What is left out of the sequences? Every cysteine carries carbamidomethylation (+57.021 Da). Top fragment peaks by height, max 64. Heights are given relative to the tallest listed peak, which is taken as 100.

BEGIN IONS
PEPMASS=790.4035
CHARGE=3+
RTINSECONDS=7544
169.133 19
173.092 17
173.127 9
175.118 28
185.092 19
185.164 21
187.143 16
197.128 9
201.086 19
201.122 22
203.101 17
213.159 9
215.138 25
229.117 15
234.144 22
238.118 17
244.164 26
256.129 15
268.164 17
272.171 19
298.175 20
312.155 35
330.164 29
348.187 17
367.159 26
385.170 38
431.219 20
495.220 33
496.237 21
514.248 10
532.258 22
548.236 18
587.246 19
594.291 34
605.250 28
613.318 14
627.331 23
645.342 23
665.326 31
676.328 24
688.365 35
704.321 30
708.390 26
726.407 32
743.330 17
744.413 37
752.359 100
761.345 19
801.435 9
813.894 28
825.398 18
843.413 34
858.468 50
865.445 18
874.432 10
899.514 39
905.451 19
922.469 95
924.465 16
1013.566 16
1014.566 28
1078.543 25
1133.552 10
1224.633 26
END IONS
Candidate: TTLTDLVPGTEYGVGISAVM(ox)NSK
ID confidence: 0.99
Modifications: oxidation on M20 | Calculated mass: 2368.1832 Da | Precursor mass error: +2.3 ppm | Share of listed intensity explained: 54% | Bond coverage: 13 of 22 | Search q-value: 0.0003 | Protein's organism: Mus musculus | Precursor neutral mass: 2368.189 Da | Residues the ladder does not order: L3-D5, P8-Y12, G13-V14, S22-K23
Peak labels: b2-18 at 185.092, b2 at 203.101, y2 at 234.144, internal PGT-18 at 238.118, internal PGT at 256.129, b3-18 at 298.175, internal LTD-18 at 312.155, internal LTD at 330.164, y3 at 348.187, internal PGTE at 385.170, y4 at 495.220, b5-18 at 514.248, b5 at 532.258, internal PGTEY at 548.236, y5 at 594.291, internal PGTEYG at 605.250, b6-18 at 627.331, b6 at 645.342, y6 at 665.326, y7-64 at 688.365, b7-18 at 726.407, b7 at 744.413, y7 at 752.359, y9-64 at 858.468, y8 at 865.445, y9-17 at 905.451, y9 at 922.469, y11 at 1078.543

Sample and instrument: Material from Mus musculus was analysed. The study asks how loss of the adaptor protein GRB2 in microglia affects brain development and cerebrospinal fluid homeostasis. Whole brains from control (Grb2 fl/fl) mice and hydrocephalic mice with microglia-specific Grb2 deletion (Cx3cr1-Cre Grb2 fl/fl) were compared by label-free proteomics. The sample: material: whole brain; genotype: wild type (Grb2 fl/fl control). Digested with trypsin. Instrument = Q Exactive Plus; fragmentation = HCD.